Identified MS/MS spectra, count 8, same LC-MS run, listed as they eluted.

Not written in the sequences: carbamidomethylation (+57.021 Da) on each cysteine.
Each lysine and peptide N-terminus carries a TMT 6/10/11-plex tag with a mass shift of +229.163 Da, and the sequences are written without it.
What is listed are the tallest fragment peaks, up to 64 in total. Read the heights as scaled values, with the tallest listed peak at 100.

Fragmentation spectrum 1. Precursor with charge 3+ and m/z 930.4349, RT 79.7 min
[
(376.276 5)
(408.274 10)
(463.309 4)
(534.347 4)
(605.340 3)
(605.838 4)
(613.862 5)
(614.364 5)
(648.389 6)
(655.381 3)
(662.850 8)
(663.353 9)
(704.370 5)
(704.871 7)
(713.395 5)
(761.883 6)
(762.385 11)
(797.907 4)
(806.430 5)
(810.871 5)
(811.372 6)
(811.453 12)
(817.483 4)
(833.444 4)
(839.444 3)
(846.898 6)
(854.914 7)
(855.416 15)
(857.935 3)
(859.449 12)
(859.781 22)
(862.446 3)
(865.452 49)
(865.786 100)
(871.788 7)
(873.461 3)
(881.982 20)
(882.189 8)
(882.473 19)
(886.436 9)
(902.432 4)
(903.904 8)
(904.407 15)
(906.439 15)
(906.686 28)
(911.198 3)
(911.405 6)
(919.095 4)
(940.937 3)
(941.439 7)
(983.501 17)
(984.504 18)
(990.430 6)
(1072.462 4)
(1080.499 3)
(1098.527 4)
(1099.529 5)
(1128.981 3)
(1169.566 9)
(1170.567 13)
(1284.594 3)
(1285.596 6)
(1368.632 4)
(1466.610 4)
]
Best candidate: LKDS[+79.9663]NIDT[+79.9663]DADGDYNASK
Confidence: almost certain, 99%
Formula: C103[13C]12H186N25[15N]3O47P2
Calculated monoisotopic mass: 2788.2814 Da
Backbone bonds with an ion: 12 of 17
Protein match: V-type proton ATPase subunit D, putative (PF3D7_1341900, Q8IDS0)
Fragment ions:
[
(376.276 5) y1
(408.274 10) b3++
(463.309 4) y2
(534.347 4) y3
(605.340 3) b6++
(605.838 4) unknown
(613.862 5) b7-H3PO4++
(614.364 5) b7-H3PO4++ M+1
(648.389 6) y4
(655.381 3) unknown
(662.850 8) b7++
(663.353 9) b7++ M+1
(704.370 5) b8-H3PO4++
(704.871 7) b8-H3PO4++ M+1
(713.395 5) unknown
(761.883 6) b9-H3PO4++
(762.385 11) unknown
(797.907 4) unknown
(806.430 5) unknown
(810.871 5) b9++
(811.372 6) b9++ M+1
(811.453 12) y5
(817.483 4) unknown
(833.444 4) unknown
(839.444 3) unknown
(846.898 6) unknown
(854.914 7) b11-H3PO4++
(855.416 15) unknown
(857.935 3) unknown
(859.449 12) unknown
(859.781 22) unknown
(862.446 3) unknown
(865.452 49) unknown
(865.786 100) unknown
(871.788 7) unknown
(873.461 3) unknown
(881.982 20) unknown
(882.189 8) unknown
(882.473 19) unknown
(886.436 9) unknown
(902.432 4) unknown
(903.904 8) b11++
(904.407 15) b11++ M+1
(906.439 15) unknown
(906.686 28) unknown
(911.198 3) unknown
(911.405 6) unknown
(919.095 4) unknown
(940.937 3) b13-H3PO4++
(941.439 7) unknown
(983.501 17) y7
(984.504 18) y7 M+1
(990.430 6) unknown
(1072.462 4) unknown
(1080.499 3) unknown
(1098.527 4) y8
(1099.529 5) y8 M+1
(1128.981 3) unknown
(1169.566 9) y9
(1170.567 13) y9 M+1
(1284.594 3) y10
(1285.596 6) unknown
(1368.632 4) unknown
(1466.610 4) unknown
]

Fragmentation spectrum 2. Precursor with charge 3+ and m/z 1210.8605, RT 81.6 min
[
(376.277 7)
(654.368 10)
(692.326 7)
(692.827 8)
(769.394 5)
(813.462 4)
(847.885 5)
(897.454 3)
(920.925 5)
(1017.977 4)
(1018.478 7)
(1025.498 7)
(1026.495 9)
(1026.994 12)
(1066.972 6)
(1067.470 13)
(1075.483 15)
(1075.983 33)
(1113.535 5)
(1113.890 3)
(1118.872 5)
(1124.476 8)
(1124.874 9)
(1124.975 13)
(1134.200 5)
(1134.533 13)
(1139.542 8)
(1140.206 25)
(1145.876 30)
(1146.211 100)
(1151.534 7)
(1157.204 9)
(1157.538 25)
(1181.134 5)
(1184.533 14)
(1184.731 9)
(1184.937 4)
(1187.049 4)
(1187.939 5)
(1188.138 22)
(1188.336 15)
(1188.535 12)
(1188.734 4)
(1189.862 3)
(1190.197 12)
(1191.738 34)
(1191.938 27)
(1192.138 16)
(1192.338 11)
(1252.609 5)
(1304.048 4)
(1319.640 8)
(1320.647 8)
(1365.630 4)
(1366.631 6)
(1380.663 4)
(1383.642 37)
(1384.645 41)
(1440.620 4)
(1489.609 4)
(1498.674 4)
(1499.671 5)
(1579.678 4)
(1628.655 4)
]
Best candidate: RINS[+79.9663]MNNLQS[+79.9663]EDLNNDPM[+15.9949]NQQDYDK
Confidence: highly likely, 90%
Formula: C136[13C]8H232N40[15N]2O59P2S2
Calculated monoisotopic mass: 3629.5571 Da
Backbone bonds with an ion: 8 of 24
Protein match: J domain-containing protein (PF3D7_1142100, Q8IHU4)
Fragment ions:
[
(376.277 7) y1
(654.368 10) y3
(692.326 7) y9++
(692.827 8) y9++ M+1
(769.394 5) y4
(813.462 4) b5-H3PO4
(847.885 5) unknown
(897.454 3) y5
(920.925 5) unknown
(1017.977 4) b15-H3PO4++
(1018.478 7) b15-H3PO4++ M+1
(1025.498 7) unknown
(1026.495 9) unknown
(1026.994 12) unknown
(1066.972 6) unknown
(1067.470 13) unknown
(1075.483 15) b16-H3PO4++
(1075.983 33) b16-H3PO4++ M+1
(1113.535 5) unknown
(1113.890 3) unknown
(1118.872 5) unknown
(1124.476 8) b16++
(1124.874 9) unknown
(1124.975 13) b16++ M+1
(1134.200 5) unknown
(1134.533 13) unknown
(1139.542 8) unknown
(1140.206 25) unknown
(1145.876 30) unknown
(1146.211 100) unknown
(1151.534 7) unknown
(1157.204 9) unknown
(1157.538 25) unknown
(1181.134 5) unknown
(1184.533 14) unknown
(1184.731 9) unknown
(1184.937 4) unknown
(1187.049 4) unknown
(1187.939 5) unknown
(1188.138 22) unknown
(1188.336 15) unknown
(1188.535 12) unknown
(1188.734 4) unknown
(1189.862 3) unknown
(1190.197 12) unknown
(1191.738 34) unknown
(1191.938 27) unknown
(1192.138 16) unknown
(1192.338 11) unknown
(1252.609 5) b8
(1304.048 4) unknown
(1319.640 8) y9-CH4SO
(1320.647 8) y9-CH4SO M+1
(1365.630 4) y9-H2O
(1366.631 6) y9-NH3
(1380.663 4) b9
(1383.642 37) y9
(1384.645 41) y9 M+1
(1440.620 4) unknown
(1489.609 4) unknown
(1498.674 4) y10
(1499.671 5) y10 M+1
(1579.678 4) unknown
(1628.655 4) unknown
]

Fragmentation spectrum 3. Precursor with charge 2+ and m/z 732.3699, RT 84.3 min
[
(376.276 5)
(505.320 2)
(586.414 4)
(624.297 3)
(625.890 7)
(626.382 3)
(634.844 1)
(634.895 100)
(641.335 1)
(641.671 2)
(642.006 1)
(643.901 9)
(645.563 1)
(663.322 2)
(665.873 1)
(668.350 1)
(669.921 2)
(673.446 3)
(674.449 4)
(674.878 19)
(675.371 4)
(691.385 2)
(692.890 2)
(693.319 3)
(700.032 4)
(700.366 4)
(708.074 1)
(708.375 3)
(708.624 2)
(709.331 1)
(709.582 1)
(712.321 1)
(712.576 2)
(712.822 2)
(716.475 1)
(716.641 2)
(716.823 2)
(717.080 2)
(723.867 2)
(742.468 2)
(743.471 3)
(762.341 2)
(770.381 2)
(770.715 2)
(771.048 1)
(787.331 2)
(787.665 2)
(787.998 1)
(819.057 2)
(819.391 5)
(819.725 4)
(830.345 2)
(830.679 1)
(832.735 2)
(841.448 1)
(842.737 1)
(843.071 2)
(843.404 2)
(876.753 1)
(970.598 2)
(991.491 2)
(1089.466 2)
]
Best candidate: S[+79.9663]NLS[+79.9663]SPIK
Confidence: highly likely, 85%
Formula: C52[13C]8H106N12[15N]2O23P2
Calculated monoisotopic mass: 1462.7240 Da
Backbone bonds with an ion: 4 of 7
Protein match: Clathrin light chain (PF3D7_1435500, Q8ILA9)
Fragment ions:
[
(376.276 5) y1
(505.320 2) unknown
(586.414 4) y3
(624.297 3) b3
(625.890 7) unknown
(626.382 3) unknown
(634.844 1) unknown
(634.895 100) unknown
(641.335 1) unknown
(641.671 2) unknown
(642.006 1) unknown
(643.901 9) unknown
(645.563 1) unknown
(663.322 2) unknown
(665.873 1) unknown
(668.350 1) unknown
(669.921 2) unknown
(673.446 3) y4
(674.449 4) unknown
(674.878 19) unknown
(675.371 4) unknown
(691.385 2) unknown
(692.890 2) unknown
(693.319 3) b4-H3PO4
(700.032 4) unknown
(700.366 4) unknown
(708.074 1) unknown
(708.375 3) unknown
(708.624 2) unknown
(709.331 1) unknown
(709.582 1) unknown
(712.321 1) unknown
(712.576 2) unknown
(712.822 2) unknown
(716.475 1) unknown
(716.641 2) unknown
(716.823 2) unknown
(717.080 2) unknown
(723.867 2) precursor-NH3++
(742.468 2) y5-H3PO4
(743.471 3) unknown
(762.341 2) unknown
(770.381 2) unknown
(770.715 2) unknown
(771.048 1) unknown
(787.331 2) unknown
(787.665 2) unknown
(787.998 1) unknown
(819.057 2) unknown
(819.391 5) unknown
(819.725 4) unknown
(830.345 2) unknown
(830.679 1) unknown
(832.735 2) unknown
(841.448 1) unknown
(842.737 1) unknown
(843.071 2) unknown
(843.404 2) unknown
(876.753 1) unknown
(970.598 2) unknown
(991.491 2) unknown
(1089.466 2) unknown
]

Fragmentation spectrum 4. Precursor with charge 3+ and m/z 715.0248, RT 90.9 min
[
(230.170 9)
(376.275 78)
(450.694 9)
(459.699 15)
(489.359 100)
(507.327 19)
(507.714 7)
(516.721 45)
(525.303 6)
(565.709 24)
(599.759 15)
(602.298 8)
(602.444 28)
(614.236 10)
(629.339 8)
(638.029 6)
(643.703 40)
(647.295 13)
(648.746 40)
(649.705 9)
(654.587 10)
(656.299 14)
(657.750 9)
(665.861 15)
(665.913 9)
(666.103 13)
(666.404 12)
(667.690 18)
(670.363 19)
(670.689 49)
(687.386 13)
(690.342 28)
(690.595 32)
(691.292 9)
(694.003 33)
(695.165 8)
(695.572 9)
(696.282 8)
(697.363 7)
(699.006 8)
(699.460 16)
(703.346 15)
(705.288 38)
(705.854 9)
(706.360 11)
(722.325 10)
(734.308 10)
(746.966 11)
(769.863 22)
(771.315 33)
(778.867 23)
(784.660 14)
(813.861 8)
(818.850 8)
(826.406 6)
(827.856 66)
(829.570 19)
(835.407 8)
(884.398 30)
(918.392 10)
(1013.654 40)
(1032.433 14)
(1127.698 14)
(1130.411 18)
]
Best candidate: S[+79.9663]AEHT[+79.9663]TNPSINLLK
Confidence: highly likely, 90%
Other candidates: S[+79.9663]AEHTT[+79.9663]NPSINLLK, less likely, 10%
Formula: C81[13C]8H151N21[15N]2O33P2
Calculated monoisotopic mass: 2142.0529 Da
Backbone bonds with an ion: 8 of 13
Protein match: Metacaspase-2 (MCA2, Q8IL84)
Fragment ions under the best match:
[
(230.170 9) cleaved tag
(376.275 78) y1
(450.694 9) unknown
(459.699 15) b6-H3PO4++
(489.359 100) y2
(507.327 19) y7++
(507.714 7) unknown
(516.721 45) b7-H3PO4++
(525.303 6) internal PSINL
(565.709 24) b7++
(599.759 15) unknown
(602.298 8) unknown
(602.444 28) y3
(614.236 10) b8++
(629.339 8) unknown
(638.029 6) unknown
(643.703 40) unknown
(647.295 13) unknown
(648.746 40) b9-H2O++
(649.705 9) unknown
(654.587 10) unknown
(656.299 14) unknown
(657.750 9) b9++
(665.861 15) unknown
(665.913 9) unknown
(666.103 13) unknown
(666.404 12) unknown
(667.690 18) unknown
(670.363 19) unknown
(670.689 49) unknown
(687.386 13) unknown
(690.342 28) unknown
(690.595 32) unknown
(691.292 9) unknown
(694.003 33) unknown
(695.165 8) unknown
(695.572 9) unknown
(696.282 8) unknown
(697.363 7) unknown
(699.006 8) unknown
(699.460 16) y4-NH3
(703.346 15) unknown
(705.288 38) b10-H2O++
(705.854 9) unknown
(706.360 11) unknown
(722.325 10) b11-H3PO4++
(734.308 10) b4
(746.966 11) unknown
(769.863 22) unknown
(771.315 33) b11++
(778.867 23) b12-H3PO4++
(784.660 14) unknown
(813.861 8) unknown
(818.850 8) b12-H2O++
(826.406 6) unknown
(827.856 66) b12++
(829.570 19) y5
(835.407 8) b13-H3PO4++
(884.398 30) b13++
(918.392 10) b6-H3PO4
(1013.654 40) y7
(1032.433 14) b7-H3PO4
(1127.698 14) y8
(1130.411 18) b7
]

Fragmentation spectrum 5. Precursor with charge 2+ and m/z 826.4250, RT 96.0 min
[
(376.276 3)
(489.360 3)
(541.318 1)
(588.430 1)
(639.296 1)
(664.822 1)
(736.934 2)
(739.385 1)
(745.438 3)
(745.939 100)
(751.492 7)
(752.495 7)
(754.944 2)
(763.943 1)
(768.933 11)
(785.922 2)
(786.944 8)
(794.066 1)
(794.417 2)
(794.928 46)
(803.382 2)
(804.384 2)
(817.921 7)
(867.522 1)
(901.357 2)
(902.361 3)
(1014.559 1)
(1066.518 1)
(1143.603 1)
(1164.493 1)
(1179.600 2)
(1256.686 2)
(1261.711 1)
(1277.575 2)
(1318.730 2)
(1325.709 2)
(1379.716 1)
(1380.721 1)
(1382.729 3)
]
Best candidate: S[+79.9663]LEM[+15.9949]DYVLK
Confidence: highly likely, 90%
Formula: C65[13C]8H121N12[15N]2O24PS
Calculated monoisotopic mass: 1650.8346 Da
Backbone bonds with an ion: 5 of 8
Protein match: Uncharacterized protein (PF3D7_1014900, Q8IJP6)
Fragment ions:
[
(376.276 3) y1
(489.360 3) y2
(541.318 1) b3-H3PO4
(588.430 1) y3
(639.296 1) b3
(664.822 1) unknown
(736.934 2) unknown
(739.385 1) unknown
(745.438 3) unknown
(745.939 100) unknown
(751.492 7) y4
(752.495 7) unknown
(754.944 2) unknown
(763.943 1) unknown
(768.933 11) unknown
(785.922 2) unknown
(786.944 8) unknown
(794.066 1) unknown
(794.417 2) unknown
(794.928 46) unknown
(803.382 2) b5-H3PO4
(804.384 2) unknown
(817.921 7) unknown
(867.522 1) unknown
(901.357 2) b5
(902.361 3) b5 M+1
(1014.559 1) unknown
(1066.518 1) unknown
(1143.603 1) unknown
(1164.493 1) unknown
(1179.600 2) unknown
(1256.686 2) unknown
(1261.711 1) unknown
(1277.575 2) unknown
(1318.730 2) unknown
(1325.709 2) unknown
(1379.716 1) unknown
(1380.721 1) unknown
(1382.729 3) unknown
]

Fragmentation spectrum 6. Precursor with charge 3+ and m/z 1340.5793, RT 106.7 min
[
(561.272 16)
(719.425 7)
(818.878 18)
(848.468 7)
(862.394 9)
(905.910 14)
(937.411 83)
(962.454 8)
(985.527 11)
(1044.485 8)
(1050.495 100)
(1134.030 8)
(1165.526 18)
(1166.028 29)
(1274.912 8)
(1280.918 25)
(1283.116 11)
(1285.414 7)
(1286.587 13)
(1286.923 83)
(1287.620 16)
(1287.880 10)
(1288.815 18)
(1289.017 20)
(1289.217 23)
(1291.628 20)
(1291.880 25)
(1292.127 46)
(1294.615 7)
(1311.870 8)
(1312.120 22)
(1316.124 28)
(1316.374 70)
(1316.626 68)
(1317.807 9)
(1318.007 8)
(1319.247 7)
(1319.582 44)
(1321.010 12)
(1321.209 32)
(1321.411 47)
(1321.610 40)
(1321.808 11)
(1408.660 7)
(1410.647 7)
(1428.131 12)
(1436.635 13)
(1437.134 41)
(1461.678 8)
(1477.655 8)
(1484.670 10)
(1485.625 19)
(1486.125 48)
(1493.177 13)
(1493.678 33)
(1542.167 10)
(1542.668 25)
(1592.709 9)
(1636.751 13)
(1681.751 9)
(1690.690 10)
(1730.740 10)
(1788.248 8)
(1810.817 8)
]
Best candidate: TDDFNDIPFNS[+79.9663]DNEYISSPEYM[+15.9949]DHEQNTK
Confidence: almost certain, 99%
Formula: C164[13C]8H250N39[15N]2O66PS
Calculated monoisotopic mass: 4018.7134 Da
Backbone bonds with an ion: 14 of 28
Protein match: Uncharacterized protein (PF3D7_1343100, Q8IDQ8)
Fragment ions:
[
(561.272 16) b3
(719.425 7) y4
(818.878 18) y11++
(848.468 7) y5
(862.394 9) y12++
(905.910 14) y13++
(937.411 83) b6
(962.454 8) y14++
(985.527 11) y6
(1044.485 8) unknown
(1050.495 100) b7
(1134.030 8) unknown
(1165.526 18) y17++
(1166.028 29) y17++ M+1
(1274.912 8) unknown
(1280.918 25) unknown
(1283.116 11) unknown
(1285.414 7) unknown
(1286.587 13) unknown
(1286.923 83) unknown
(1287.620 16) unknown
(1287.880 10) unknown
(1288.815 18) unknown
(1289.017 20) unknown
(1289.217 23) unknown
(1291.628 20) unknown
(1291.880 25) unknown
(1292.127 46) unknown
(1294.615 7) b9
(1311.870 8) unknown
(1312.120 22) unknown
(1316.124 28) unknown
(1316.374 70) unknown
(1316.626 68) unknown
(1317.807 9) unknown
(1318.007 8) unknown
(1319.247 7) precursor-CH4SO+++
(1319.582 44) unknown
(1321.010 12) unknown
(1321.209 32) unknown
(1321.411 47) unknown
(1321.610 40) unknown
(1321.808 11) unknown
(1408.660 7) b10
(1410.647 7) y9
(1428.131 12) unknown
(1436.635 13) y22-H3PO4++
(1437.134 41) y22-H3PO4++ M+1
(1461.678 8) unknown
(1477.655 8) unknown
(1484.670 10) unknown
(1485.625 19) y22++
(1486.125 48) y22++ M+1
(1493.177 13) y23-H3PO4++
(1493.678 33) y23-H3PO4++ M+1
(1542.167 10) y23++
(1542.668 25) y23++ M+1
(1592.709 9) b12-H3PO4
(1636.751 13) y11
(1681.751 9) unknown
(1690.690 10) b12
(1730.740 10) unknown
(1788.248 8) unknown
(1810.817 8) y13
]

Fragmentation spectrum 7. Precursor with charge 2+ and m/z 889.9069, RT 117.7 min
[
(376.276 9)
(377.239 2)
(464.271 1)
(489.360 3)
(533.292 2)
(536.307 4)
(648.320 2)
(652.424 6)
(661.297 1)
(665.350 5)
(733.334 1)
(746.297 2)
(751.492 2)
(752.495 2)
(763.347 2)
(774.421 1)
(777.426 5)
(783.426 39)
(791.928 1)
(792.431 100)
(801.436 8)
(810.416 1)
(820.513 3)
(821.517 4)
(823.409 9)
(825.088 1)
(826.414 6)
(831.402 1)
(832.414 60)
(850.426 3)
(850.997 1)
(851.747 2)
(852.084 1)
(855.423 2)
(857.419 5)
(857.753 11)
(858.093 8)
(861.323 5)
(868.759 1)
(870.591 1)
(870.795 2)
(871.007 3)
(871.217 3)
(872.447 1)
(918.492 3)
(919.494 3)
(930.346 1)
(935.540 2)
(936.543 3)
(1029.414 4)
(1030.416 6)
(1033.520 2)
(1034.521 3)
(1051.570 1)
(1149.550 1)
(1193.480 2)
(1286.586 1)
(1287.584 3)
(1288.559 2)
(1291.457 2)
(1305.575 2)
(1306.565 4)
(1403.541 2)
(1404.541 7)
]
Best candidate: FSS[+79.9663]DDS[+79.9663]VYIK
Confidence: highly likely, 85%
Formula: C68[13C]8H119N13[15N]2O29P2
Calculated monoisotopic mass: 1777.7982 Da
Backbone bonds with an ion: 8 of 9
Protein match: Serine/threonine-protein phosphatase (PF3D7_1018200, C6S3C9)
Fragment ions:
[
(376.276 9) y1
(377.239 2) b1
(464.271 1) b2
(489.360 3) y2
(533.292 2) b3-H3PO4
(536.307 4) unknown
(648.320 2) b4-H3PO4
(652.424 6) y3
(661.297 1) unknown
(665.350 5) unknown
(733.334 1) unknown
(746.297 2) b4
(751.492 2) y4
(752.495 2) unknown
(763.347 2) b5-H3PO4
(774.421 1) unknown
(777.426 5) unknown
(783.426 39) unknown
(791.928 1) unknown
(792.431 100) unknown
(801.436 8) unknown
(810.416 1) unknown
(820.513 3) y5-H3PO4
(821.517 4) y5-H3PO4 M+1
(823.409 9) unknown
(825.088 1) unknown
(826.414 6) unknown
(831.402 1) unknown
(832.414 60) unknown
(850.426 3) unknown
(850.997 1) unknown
(851.747 2) unknown
(852.084 1) unknown
(855.423 2) unknown
(857.419 5) unknown
(857.753 11) unknown
(858.093 8) unknown
(861.323 5) b5
(868.759 1) unknown
(870.591 1) unknown
(870.795 2) unknown
(871.007 3) unknown
(871.217 3) unknown
(872.447 1) unknown
(918.492 3) y5
(919.494 3) y5 M+1
(930.346 1) b6-H3PO4
(935.540 2) y6-H3PO4
(936.543 3) unknown
(1029.414 4) b7-H3PO4
(1030.416 6) unknown
(1033.520 2) y6
(1034.521 3) unknown
(1051.570 1) unknown
(1149.550 1) unknown
(1193.480 2) unknown
(1286.586 1) unknown
(1287.584 3) unknown
(1288.559 2) unknown
(1291.457 2) unknown
(1305.575 2) unknown
(1306.565 4) unknown
(1403.541 2) b9
(1404.541 7) unknown
]

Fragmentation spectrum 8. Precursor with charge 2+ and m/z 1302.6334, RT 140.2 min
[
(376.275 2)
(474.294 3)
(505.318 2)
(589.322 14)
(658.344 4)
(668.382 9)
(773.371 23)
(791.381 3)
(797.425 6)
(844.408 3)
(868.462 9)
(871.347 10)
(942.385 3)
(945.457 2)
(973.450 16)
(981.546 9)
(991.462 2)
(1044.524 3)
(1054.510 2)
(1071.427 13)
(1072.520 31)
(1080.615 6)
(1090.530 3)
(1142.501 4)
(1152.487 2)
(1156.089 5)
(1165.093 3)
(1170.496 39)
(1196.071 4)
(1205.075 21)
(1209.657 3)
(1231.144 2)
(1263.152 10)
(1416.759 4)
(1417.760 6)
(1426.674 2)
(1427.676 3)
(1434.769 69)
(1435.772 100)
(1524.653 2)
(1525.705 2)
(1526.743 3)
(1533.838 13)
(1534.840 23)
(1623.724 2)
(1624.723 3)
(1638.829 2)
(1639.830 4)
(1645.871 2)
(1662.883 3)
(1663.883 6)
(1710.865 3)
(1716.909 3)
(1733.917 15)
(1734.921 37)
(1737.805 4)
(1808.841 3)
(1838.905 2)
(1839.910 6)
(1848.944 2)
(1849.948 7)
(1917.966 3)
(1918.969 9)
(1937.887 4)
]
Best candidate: MLDS[+79.9663]DAEVPQEVLAEYEK
Confidence: almost certain, 99%
Formula: C105[13C]8H181N22[15N]2O41PS
Calculated monoisotopic mass: 2603.2483 Da
Backbone bonds with an ion: 15 of 17
Protein match: Rho GTPase-activating protein, putative (PF3D7_1007200, Q8IJX0)
Fragment ions:
[
(376.275 2) y1
(474.294 3) b2
(505.318 2) y2
(589.322 14) b3
(658.344 4) b4-H3PO4
(668.382 9) y3
(773.371 23) b5-H3PO4
(791.381 3) unknown
(797.425 6) y4
(844.408 3) b6-H3PO4
(868.462 9) y5
(871.347 10) b5
(942.385 3) b6
(945.457 2) unknown
(973.450 16) b7-H3PO4
(981.546 9) y6
(991.462 2) unknown
(1044.524 3) unknown
(1054.510 2) unknown
(1071.427 13) b7
(1072.520 31) b8-H3PO4
(1080.615 6) y7
(1090.530 3) unknown
(1142.501 4) a8
(1152.487 2) b8-H2O
(1156.089 5) unknown
(1165.093 3) unknown
(1170.496 39) b8
(1196.071 4) unknown
(1205.075 21) unknown
(1209.657 3) y8
(1231.144 2) unknown
(1263.152 10) unknown
(1416.759 4) y10-H2O
(1417.760 6) y10-H2O M+1
(1426.674 2) b11-H3PO4
(1427.676 3) b11-H3PO4 M+1
(1434.769 69) y10
(1435.772 100) y10 M+1
(1524.653 2) b11
(1525.705 2) unknown
(1526.743 3) unknown
(1533.838 13) y11
(1534.840 23) y11 M+1
(1623.724 2) b12
(1624.723 3) b12 M+1
(1638.829 2) b13-H3PO4
(1639.830 4) unknown
(1645.871 2) unknown
(1662.883 3) y12
(1663.883 6) unknown
(1710.865 3) unknown
(1716.909 3) unknown
(1733.917 15) y13
(1734.921 37) unknown
(1737.805 4) unknown
(1808.841 3) unknown
(1838.905 2) b15-H3PO4
(1839.910 6) unknown
(1848.944 2) y14
(1849.948 7) unknown
(1917.966 3) y15-H3PO4
(1918.969 9) unknown
(1937.887 4) unknown
]

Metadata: The origin of the sample is Plasmodium falciparum 3D7. enzyme=trypsin. MS/MS on Orbitrap Eclipse, fragmentation by CID.